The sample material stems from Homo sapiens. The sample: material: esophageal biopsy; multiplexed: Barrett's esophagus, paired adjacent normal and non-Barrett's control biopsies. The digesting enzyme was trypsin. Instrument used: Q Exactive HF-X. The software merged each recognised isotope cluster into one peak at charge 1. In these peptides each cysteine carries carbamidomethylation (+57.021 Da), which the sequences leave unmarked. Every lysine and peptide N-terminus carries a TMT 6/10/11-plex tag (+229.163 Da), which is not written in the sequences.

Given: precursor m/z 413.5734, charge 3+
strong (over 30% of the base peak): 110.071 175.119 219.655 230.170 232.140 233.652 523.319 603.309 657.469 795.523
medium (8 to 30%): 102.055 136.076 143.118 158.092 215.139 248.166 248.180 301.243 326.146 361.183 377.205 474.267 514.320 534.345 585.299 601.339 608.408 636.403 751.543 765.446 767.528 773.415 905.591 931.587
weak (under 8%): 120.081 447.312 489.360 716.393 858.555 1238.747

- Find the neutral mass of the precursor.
  A neutral mass of 1237.698 Da follows from (m/z − 1.00728) × 3.

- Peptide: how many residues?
  Length: 9 residues.

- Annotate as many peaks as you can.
  175.119 y1 | 232.140 y2 | 361.183 y3 | 474.267 y4 | 603.309 y5 | 716.393 y6 | 773.415 y7 | 233.652 b2^2 | 523.319 b3 | 636.403 b4 | 765.446 b5 | 158.092 y1-17 | 585.299 y5-18 | 301.243 a1 | 608.408 a4 | 102.055 imm(E) | 110.071 imm(H) | 230.170 cleaved tag

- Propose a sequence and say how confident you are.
  VHGLEIEGR
P(correct): 99%

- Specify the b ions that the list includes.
  b2, b3, b4 and b5.